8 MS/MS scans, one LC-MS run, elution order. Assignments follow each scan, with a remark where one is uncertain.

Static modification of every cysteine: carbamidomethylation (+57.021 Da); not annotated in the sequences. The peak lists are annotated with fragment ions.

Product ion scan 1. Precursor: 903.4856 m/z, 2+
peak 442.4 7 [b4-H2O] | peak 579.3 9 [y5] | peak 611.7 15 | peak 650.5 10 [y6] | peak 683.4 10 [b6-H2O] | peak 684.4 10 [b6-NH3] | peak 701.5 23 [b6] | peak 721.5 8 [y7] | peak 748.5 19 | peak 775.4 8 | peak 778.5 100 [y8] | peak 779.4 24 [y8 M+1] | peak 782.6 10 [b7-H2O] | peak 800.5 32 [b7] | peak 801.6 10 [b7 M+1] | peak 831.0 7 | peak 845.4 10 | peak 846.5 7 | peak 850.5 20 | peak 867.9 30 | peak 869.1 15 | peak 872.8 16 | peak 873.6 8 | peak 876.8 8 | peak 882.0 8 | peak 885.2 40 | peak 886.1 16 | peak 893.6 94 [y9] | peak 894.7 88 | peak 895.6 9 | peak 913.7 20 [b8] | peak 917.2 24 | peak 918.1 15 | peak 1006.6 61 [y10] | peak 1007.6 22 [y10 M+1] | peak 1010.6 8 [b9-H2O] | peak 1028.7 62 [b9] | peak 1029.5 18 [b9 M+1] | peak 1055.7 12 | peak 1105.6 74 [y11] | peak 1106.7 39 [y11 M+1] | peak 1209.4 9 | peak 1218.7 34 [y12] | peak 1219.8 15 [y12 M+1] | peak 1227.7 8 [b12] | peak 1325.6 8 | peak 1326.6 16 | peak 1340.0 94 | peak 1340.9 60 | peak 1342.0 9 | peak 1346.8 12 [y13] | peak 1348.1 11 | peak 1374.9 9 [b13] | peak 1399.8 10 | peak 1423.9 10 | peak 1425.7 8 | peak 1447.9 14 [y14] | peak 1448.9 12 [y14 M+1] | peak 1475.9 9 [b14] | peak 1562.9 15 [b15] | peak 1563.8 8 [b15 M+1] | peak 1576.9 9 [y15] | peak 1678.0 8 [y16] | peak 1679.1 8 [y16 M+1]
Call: KTETQIVIN(deam)GAAFTSPK, confident, 99%
Molecular formula: C80H132N20O27 | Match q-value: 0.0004 | Order not fixed by the main ion series: P16-K17

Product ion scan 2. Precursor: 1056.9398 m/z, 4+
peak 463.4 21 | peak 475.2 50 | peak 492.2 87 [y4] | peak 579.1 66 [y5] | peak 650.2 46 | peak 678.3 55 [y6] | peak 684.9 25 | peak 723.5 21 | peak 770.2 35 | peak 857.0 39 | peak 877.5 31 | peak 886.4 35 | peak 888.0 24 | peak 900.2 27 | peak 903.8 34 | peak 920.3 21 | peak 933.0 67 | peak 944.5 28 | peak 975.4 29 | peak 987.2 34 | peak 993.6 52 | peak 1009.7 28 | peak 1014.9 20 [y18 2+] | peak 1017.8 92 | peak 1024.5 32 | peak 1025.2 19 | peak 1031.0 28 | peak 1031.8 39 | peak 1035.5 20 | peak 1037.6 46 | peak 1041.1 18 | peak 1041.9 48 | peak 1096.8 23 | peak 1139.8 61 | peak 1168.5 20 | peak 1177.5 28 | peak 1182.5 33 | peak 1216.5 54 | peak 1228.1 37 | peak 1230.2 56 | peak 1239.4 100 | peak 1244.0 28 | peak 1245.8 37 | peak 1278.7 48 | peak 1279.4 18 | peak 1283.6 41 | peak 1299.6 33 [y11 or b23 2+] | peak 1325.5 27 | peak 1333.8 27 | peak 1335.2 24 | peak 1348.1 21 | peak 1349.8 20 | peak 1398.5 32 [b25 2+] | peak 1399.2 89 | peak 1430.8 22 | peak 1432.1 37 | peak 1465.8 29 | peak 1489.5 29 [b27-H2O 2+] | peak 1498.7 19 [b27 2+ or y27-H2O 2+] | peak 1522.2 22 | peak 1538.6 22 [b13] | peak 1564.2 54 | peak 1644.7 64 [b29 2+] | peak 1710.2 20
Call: MYEQTAQEQTAEQQSADQKGDDDVVEAEYEEVSDDDK with an M+1 precursor, leaning, 70%; or something unlisted, doubtful, 30%

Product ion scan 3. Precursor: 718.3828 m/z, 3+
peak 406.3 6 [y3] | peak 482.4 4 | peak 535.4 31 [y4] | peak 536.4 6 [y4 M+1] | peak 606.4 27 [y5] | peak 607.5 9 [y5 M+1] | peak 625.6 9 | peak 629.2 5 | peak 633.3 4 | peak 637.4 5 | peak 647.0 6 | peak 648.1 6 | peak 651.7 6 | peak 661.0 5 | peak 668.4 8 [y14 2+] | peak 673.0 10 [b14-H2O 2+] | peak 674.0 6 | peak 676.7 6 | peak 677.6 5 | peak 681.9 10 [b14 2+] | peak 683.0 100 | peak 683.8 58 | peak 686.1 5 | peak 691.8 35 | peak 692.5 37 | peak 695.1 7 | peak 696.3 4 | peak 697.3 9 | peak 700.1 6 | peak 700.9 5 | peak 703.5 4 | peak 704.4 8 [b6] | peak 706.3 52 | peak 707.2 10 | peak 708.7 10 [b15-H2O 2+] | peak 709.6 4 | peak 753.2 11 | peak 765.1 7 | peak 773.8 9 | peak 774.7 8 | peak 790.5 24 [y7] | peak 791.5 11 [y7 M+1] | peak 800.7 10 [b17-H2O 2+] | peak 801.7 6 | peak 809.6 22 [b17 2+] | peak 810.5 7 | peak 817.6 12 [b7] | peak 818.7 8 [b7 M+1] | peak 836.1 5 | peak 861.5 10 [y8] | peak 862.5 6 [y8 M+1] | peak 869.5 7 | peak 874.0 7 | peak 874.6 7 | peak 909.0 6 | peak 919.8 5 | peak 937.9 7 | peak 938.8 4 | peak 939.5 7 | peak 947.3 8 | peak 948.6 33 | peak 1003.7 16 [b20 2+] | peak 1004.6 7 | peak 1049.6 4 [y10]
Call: YKDILALTGGASTAAIAEQMK with an M+1 precursor, confident, 99%
Molecular formula: C94H158N24O31S | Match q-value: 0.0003 | Order not fixed by the main ion series: Y1-A6, T8-A11, S12-T13, A15-I16, Q19-M20

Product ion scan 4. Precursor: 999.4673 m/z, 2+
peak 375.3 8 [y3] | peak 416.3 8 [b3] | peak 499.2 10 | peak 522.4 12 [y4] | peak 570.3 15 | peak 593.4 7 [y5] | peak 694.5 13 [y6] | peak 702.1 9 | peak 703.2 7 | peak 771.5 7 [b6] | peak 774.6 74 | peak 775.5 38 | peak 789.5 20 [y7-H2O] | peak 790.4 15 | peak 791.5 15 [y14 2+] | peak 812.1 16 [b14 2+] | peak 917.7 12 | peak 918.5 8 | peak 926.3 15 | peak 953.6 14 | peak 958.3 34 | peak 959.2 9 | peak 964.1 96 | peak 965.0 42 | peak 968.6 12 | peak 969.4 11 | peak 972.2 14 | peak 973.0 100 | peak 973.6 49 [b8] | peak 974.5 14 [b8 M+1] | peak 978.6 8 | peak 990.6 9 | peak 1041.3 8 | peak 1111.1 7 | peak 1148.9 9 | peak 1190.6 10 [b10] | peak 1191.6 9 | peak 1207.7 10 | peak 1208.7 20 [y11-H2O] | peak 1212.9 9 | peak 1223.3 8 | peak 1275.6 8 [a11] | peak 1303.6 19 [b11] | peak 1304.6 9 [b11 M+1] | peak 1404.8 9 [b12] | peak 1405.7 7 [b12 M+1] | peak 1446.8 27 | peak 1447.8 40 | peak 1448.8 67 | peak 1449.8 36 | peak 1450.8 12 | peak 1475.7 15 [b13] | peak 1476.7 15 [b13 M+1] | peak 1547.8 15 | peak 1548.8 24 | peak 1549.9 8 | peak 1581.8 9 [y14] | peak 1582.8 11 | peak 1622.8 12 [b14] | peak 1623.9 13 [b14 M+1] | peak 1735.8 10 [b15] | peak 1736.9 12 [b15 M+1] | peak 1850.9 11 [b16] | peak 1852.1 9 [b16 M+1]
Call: VCRPEEMAGCITAFLDK with an M+1 precursor, confident, 99%
Molecular formula: C84H137N23O27S3 | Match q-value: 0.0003 | Order not fixed by the main ion series: V1-R3, P4-E6, M7-A8, G9-C10

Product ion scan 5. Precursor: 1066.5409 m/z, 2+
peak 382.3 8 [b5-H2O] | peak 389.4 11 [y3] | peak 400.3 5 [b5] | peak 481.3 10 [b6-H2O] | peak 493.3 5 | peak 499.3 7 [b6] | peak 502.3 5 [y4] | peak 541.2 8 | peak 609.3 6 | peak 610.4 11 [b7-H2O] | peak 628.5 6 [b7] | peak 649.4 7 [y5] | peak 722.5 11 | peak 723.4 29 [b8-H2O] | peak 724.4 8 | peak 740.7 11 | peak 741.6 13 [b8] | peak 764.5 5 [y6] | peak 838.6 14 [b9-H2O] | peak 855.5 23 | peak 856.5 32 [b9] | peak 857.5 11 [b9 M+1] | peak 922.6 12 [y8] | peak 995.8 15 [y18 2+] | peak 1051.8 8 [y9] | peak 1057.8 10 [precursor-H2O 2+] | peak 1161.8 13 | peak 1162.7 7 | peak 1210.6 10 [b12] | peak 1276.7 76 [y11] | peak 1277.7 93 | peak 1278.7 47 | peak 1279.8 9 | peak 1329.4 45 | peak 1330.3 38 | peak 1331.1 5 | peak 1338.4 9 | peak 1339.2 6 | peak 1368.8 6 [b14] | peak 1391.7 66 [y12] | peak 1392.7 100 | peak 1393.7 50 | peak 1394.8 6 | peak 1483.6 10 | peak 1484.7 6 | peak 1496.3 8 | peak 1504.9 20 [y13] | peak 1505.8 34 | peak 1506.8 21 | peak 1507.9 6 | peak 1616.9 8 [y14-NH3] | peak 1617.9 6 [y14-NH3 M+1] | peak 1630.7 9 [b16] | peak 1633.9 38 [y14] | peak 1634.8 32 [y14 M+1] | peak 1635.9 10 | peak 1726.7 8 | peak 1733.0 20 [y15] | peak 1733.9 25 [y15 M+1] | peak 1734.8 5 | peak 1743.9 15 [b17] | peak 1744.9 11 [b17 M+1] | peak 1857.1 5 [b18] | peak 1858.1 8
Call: AAGTVVQ(deam)LDPQESADFLLEK, leaning, 75%; or AAGTVVQLDPQ(deam)ESADFLLEK, doubtful, 20%
Same sequence; the site is what is uncertain.

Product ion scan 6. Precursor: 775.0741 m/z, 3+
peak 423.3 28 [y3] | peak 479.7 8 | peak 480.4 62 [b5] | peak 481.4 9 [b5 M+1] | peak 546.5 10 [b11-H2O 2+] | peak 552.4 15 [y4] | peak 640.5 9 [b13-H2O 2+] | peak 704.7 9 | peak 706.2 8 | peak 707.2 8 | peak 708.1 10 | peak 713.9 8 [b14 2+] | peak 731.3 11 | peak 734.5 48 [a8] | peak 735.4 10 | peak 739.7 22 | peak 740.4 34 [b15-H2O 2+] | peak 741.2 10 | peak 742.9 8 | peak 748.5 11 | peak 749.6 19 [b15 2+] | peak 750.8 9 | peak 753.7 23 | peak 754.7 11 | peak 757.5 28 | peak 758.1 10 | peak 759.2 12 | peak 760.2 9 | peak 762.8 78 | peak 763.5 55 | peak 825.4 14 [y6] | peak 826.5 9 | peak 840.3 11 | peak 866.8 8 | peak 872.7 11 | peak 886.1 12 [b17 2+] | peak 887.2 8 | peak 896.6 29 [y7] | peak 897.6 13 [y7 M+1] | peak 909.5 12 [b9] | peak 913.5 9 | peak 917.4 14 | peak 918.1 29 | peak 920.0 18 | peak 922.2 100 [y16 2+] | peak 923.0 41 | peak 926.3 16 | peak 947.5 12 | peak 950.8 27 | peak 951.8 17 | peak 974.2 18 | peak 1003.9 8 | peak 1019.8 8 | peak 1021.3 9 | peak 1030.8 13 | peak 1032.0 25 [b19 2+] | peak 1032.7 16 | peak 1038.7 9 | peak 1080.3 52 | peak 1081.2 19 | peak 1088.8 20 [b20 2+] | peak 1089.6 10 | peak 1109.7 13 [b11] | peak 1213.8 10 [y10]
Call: IGLPVPQGFTVSTEACIEYLK with an M+1 precursor, fairly confident, 90%
Molecular formula: C106H168N24O32S | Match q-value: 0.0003 | Order not fixed by the main ion series: I1-V5, P6-F9, T10-V11, S12-E14, C16-I17

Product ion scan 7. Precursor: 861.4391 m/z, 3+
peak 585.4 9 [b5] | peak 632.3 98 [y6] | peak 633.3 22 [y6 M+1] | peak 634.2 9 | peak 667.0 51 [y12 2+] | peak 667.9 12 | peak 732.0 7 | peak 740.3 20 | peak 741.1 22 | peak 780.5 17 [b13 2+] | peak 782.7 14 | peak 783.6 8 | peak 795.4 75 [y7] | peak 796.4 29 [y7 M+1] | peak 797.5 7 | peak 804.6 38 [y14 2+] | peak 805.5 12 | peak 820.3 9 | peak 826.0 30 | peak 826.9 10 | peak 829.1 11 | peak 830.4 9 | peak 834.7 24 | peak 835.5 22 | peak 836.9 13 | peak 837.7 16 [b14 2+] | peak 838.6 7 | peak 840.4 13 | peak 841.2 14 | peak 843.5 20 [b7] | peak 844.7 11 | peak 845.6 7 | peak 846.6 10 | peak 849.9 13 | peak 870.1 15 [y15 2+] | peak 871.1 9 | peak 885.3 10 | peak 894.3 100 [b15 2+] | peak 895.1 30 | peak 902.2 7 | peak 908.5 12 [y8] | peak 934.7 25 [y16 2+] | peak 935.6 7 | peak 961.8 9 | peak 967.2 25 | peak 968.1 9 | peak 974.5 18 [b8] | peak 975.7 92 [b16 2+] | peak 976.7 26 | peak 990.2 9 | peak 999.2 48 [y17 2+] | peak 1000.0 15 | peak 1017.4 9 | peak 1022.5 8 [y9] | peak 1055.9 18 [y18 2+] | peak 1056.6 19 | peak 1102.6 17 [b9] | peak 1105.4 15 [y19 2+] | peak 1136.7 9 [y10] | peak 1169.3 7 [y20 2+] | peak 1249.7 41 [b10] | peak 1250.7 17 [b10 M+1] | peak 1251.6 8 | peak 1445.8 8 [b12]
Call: MLQVLEEMKFPVNNLYPMASAR with an M+1 precursor, confident, 99%
Molecular formula: C115H185N29O32S3 | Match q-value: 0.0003 | Order not fixed by the main ion series: M1-L2, P11-V12, P17-R22

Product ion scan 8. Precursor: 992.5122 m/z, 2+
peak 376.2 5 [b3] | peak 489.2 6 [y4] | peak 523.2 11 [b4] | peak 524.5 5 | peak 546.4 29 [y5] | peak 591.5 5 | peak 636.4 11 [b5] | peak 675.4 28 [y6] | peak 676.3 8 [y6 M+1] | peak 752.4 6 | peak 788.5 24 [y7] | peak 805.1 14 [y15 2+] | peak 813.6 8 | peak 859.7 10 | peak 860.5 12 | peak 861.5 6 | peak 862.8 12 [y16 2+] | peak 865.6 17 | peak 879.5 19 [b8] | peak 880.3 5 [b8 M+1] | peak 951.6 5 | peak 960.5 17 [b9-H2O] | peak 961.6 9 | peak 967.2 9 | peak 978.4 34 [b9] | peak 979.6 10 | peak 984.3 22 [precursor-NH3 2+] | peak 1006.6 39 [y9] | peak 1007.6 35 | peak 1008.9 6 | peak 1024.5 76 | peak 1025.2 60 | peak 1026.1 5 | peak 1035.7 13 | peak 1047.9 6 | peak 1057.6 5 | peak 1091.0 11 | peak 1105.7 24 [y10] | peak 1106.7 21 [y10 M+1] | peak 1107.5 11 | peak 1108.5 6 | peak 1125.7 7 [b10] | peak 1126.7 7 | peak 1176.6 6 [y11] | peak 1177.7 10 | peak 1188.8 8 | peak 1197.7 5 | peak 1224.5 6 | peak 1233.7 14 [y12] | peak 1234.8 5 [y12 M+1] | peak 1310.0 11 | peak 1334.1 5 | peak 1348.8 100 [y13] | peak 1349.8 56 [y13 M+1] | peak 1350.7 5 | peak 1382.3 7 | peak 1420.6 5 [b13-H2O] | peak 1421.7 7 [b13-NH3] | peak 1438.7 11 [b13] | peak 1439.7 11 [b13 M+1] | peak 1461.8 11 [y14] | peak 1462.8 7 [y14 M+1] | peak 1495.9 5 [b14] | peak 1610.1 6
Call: IFDFLN(deam)GAVFALEGSINR, confident, 98%
Molecular formula: C92H138N22O27 | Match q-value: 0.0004 | Order not fixed by the main ion series: I1-F2, S15-R18

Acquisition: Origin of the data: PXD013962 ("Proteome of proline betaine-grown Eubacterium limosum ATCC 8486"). Source organism: Eubacterium limosum. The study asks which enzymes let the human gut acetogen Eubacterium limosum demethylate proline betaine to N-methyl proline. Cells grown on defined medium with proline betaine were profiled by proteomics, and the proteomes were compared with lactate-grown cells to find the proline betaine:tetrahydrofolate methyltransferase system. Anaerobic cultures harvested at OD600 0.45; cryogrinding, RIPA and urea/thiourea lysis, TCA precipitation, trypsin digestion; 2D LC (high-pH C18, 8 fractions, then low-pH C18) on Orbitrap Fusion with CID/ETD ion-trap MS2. Sample conditions: strain: ATCC 8486; material: cells; medium: defined medium with 50 mM proline betaine; treatment: growth substrate proline betaine. Cleaved with trypsin. The instrument was Orbitrap Fusion. Fragment m/z values are accurate only to about 0.5.